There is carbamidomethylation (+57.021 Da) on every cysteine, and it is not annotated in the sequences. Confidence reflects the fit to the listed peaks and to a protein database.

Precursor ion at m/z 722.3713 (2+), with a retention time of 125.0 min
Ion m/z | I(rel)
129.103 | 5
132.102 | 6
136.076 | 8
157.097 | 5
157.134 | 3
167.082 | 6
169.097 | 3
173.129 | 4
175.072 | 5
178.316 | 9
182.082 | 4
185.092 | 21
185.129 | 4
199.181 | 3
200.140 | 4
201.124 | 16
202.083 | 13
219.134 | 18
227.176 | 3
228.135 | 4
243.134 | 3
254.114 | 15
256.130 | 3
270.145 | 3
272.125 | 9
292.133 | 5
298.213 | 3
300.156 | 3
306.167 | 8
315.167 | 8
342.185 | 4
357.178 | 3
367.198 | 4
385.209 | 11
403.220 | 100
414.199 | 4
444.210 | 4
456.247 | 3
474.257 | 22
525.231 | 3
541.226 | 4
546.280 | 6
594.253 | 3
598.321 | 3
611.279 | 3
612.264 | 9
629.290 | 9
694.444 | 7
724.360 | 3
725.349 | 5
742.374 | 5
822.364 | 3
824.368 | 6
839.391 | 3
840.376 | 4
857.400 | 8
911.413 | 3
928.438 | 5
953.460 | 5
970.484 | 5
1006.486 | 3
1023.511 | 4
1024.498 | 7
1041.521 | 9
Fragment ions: 132.102 (y1), 219.134 (y2), 306.167 (y3), 403.220 (y4), 474.257 (y5), 202.083 (b2), 315.167 (b3), 444.210 (b4), 629.290 (b6), 742.374 (b7), 857.400 (b8), 970.484 (b9), 1041.521 (b10), 201.124 (y2-H2O), 385.209 (y4-H2O), 456.247 (y5-H2O), 541.226 (b5-NH3), 611.279 (b6-H2O), 612.264 (b6-NH3), 724.360 (b7-H2O), 725.349 (b7-NH3), 839.391 (b8-H2O), 840.376 (b8-NH3), 953.460 (b9-NH3), 1023.511 (b10-H2O), 1024.498 (b10-NH3), 157.097 (PS-CO internal), 157.134 (AL-CO internal), 167.082 (PS-H2O internal), 169.097 (AP internal), 175.072 (SS internal), 185.092 (PS internal), 185.129 (AL internal), 200.140 (NL-CO internal), 228.135 (NL internal), 243.134 (LE internal), 254.114 (PSS-H2O internal), 256.130 (APS internal), 272.125 (PSS internal), 300.156 (ALD internal), 357.178 (NLE internal), 414.199 (NALD internal)
Peptide: SNLENALDLAPSSL
Estimated confidence: 99%
Theoretical neutral mass: 1442.7253 Da
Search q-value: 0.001
Protein match: V-type proton ATPase subunit S1 (ATP6AP1, Q15904)
Protein's organism: Homo sapiens
Neutral mass: 1442.728 Da
Stretches of unproven order: S1-N2, N5-A6

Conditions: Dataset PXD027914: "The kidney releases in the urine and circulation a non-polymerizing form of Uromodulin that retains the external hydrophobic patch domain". This one is from Homo sapiens. Sample details: method: Orbitrap Fusion Lumos, chymotrypsin digest, EThcD. Digested with chymotrypsin. Ion dissociation was performed by HCD.